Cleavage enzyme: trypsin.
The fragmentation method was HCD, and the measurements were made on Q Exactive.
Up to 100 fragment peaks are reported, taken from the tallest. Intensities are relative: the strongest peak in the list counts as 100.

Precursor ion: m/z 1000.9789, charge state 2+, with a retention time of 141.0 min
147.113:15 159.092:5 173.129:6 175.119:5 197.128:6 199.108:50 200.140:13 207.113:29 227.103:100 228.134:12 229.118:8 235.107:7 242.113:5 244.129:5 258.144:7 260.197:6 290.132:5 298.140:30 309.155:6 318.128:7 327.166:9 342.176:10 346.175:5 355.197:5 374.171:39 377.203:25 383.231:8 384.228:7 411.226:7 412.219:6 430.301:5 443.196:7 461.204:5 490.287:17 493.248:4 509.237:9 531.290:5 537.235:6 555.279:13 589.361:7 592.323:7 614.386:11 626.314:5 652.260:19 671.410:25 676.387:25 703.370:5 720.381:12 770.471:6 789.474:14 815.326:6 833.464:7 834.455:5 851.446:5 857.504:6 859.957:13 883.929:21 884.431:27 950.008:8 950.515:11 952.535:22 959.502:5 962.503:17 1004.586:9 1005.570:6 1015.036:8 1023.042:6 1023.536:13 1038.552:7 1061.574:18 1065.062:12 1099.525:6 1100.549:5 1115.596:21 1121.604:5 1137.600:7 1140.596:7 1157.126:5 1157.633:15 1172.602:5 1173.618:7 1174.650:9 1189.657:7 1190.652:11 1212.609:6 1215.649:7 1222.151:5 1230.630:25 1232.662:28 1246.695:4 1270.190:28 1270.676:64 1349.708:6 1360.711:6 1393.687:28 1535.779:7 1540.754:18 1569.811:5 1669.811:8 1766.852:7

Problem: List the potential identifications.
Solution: SFPEFYDYYISVITEK
Estimated confidence: 0.99
Other possibilities: none

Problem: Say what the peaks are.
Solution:
374.17 int(FPE)
207.11 a2
1393.69 y11
884.43 y14^2 isotope
377.20 y3
676.39 y6
1230.63 y10
952.54 y8
1115.60 y9
883.93 y14^2
652.26 int(PEFYD)
1540.75 y12
490.29 y4
147.11 y1
789.47 y7
1669.81 y13
235.11 b2
589.36 y5
258.14 y2-H2O
1766.85 y14
443.20 b4-H2O
1212.61 y10-H2O
815.33 int(PEFYDY)
537.24 int(PEFY)
461.20 b4

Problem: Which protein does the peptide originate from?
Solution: Ubiquitin-conjugating enzyme E2 Z (NEMVEDRAFT_v1g158438, A7RGR4), residues 204 to 219; the same sequence is also encoded elsewhere (other genes: 1).